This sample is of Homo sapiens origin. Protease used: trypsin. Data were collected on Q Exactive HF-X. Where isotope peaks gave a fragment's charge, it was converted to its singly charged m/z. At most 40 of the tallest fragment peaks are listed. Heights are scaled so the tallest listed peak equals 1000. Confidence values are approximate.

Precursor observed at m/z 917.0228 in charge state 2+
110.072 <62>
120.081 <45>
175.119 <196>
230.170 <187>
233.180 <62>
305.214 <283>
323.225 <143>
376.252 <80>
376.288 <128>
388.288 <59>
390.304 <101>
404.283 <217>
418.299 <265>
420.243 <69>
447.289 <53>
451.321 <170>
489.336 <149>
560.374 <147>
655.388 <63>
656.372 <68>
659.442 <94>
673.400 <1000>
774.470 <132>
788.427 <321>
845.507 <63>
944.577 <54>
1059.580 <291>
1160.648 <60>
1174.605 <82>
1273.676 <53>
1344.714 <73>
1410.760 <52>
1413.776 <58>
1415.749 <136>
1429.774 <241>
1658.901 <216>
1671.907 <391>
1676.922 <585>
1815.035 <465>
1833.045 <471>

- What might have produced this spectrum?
  [TMTpro]-LAAVDATVN[Deamidated]QVLASR, 99%

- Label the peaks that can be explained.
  [(673.400, "y(6)"), (1833.045, "precursor"), (788.427, "y(7)"), (1059.580, "y(10)"), (305.214, "whole tag"), (418.299, "b(1)"), (175.119, "y(1)"), (489.336, "b(2)"), (560.374, "b(3)"), (1415.749, "y(14)"), (774.470, "b(5)"), (390.304, "a(1)"), (659.442, "b(4)"), (1174.605, "y(11)"), (1344.714, "y(13)"), (656.372, "y(6)-NH3"), (845.507, "b(6)"), (655.388, "y(6)-H2O"), (1160.648, "b(9)"), (1273.676, "y(12)")]

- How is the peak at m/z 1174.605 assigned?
  m/z 1174.605 is identified as y(11), representing the last 11 residues (DATVNQVLASR), charge 1+.